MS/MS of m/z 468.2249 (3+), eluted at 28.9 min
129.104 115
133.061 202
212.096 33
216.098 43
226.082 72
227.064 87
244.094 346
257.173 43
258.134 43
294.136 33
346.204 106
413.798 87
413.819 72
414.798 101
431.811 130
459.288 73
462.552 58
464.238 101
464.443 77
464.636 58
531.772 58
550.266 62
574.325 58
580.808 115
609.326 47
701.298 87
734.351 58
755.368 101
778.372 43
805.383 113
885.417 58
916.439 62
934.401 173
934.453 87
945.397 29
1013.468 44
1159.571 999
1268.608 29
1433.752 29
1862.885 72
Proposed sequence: DQPKEAC[+57.0215]DLAQK - 0.99
Mods: carbamidomethylation on C7 | Chemical formula: C57H95N17O22S | Precursor error: -2.1 ppm | Intensity explained: 49% | Cleavages seen: 7 of 11 | Precursor neutral mass: 1401.653 Da | Order taken from the database: D1-Q2, K4-E5, A10-K12
Explained peaks:
ion	m/z
a2	216.098
b2-18	226.082
b2-17	227.064
b2	244.094
y3	346.204
y4	459.288
precursor-17(3+)	462.552
y9(2+)	531.772
y5	574.325
y6	734.351
y7	805.383
y10	1159.571

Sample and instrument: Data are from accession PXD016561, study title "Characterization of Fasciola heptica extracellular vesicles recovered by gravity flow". Organism(s): Fasciola hepatica. Recorded for this sample: material: extracellular vesicles from excretory-secretory products; time: adult stage, 5 h culture; extract: gravity flow dialysis isolation. Digestion enzyme: trypsin.